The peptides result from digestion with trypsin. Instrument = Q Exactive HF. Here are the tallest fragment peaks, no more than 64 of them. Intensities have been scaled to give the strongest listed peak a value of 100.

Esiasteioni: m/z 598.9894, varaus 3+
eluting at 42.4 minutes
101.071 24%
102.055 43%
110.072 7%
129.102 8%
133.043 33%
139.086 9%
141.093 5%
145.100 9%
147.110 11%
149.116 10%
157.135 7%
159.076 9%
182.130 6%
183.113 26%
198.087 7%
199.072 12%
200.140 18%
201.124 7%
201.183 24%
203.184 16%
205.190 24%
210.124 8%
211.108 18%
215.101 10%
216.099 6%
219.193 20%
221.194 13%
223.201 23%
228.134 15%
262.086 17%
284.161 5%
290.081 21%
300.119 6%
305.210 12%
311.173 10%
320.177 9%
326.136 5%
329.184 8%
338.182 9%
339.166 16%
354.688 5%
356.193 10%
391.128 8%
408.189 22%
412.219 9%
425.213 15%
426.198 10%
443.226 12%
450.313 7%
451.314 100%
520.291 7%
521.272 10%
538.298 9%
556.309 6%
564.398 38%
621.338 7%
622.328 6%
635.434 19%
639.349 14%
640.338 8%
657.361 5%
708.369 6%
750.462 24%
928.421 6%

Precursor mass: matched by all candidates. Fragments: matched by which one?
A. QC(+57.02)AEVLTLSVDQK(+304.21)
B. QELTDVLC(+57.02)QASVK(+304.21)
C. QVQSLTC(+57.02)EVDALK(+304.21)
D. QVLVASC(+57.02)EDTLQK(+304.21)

It is C, QVQSLTC(+57.02)EVDALK(+304.21). Matches among the b and y ions: 1 for A, 1 for B, 9 for C and 2 for D.

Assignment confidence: very strong
Assigned peaks: {"y1": 451.314, "y2": 564.398, "y3": 635.434, "y4": 750.462, "b2": 228.134, "b3": 356.193, "b4": 443.226, "b5": 556.309, "b6": 657.361, "b2-H2O": 210.124, "b2-NH3": 211.108, "b3-H2O": 338.182, "b3-NH3": 339.166, "b4-H2O": 425.213, "b4-NH3": 426.198, "b5-H2O": 538.298, "b6-H2O": 639.349, "b6-NH3": 640.338, "b8-H2O": 928.421, "a1": 101.071, "a2": 200.140, "int. SL-H2O": 183.113, "int. QS-H2O": 198.087, "int. SL": 201.124, "int. VD": 215.101, "int. QS": 216.099, "int. TC(+57.02)": 262.086, "int. C(+57.02)E": 290.081, "int. QSL-H2O": 311.173, "int. QSL": 329.184, "int. TC(+57.02)E": 391.128, "imm. E": 102.055, "imm. C(cam)": 133.043}